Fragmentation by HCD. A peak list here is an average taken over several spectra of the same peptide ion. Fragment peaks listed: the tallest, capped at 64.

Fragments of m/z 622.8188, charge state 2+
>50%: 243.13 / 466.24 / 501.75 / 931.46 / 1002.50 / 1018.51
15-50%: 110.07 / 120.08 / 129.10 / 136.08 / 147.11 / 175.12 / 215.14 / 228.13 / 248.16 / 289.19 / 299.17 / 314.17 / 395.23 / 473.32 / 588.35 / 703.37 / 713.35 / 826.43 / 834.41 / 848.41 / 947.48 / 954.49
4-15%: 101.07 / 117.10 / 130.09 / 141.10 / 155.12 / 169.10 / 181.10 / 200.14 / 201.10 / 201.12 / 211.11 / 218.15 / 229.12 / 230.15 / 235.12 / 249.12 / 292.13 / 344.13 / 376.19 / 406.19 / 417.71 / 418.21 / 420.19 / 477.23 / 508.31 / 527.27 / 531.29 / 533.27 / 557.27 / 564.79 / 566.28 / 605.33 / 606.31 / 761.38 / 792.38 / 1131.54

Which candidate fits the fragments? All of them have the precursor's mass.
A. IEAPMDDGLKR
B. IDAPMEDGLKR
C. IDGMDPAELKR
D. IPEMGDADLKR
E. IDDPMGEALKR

Option: A; peptide: IEAPMDDGLKR. Matching b and y ions: 14 for A, 7 for B, 4 for C, 3 for D and 4 for E.

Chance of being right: 0.99
Marked peaks:
m/z 175.12: y1
m/z 473.32: y4
m/z 588.35: y5
m/z 703.37: y6
m/z 834.41: y7
m/z 417.71: y7++
m/z 931.46: y8
m/z 466.24: y8++
m/z 1002.50: y9
m/z 501.75: y9++
m/z 1131.54: y10
m/z 566.28: y10++
m/z 243.13: b2
m/z 314.17: b3
m/z 557.27: y10-H2O++
m/z 215.14: a2
m/z 141.10: internal AP-CO
m/z 169.10: internal AP
m/z 344.13: internal PMD
m/z 418.21: y7++ M+1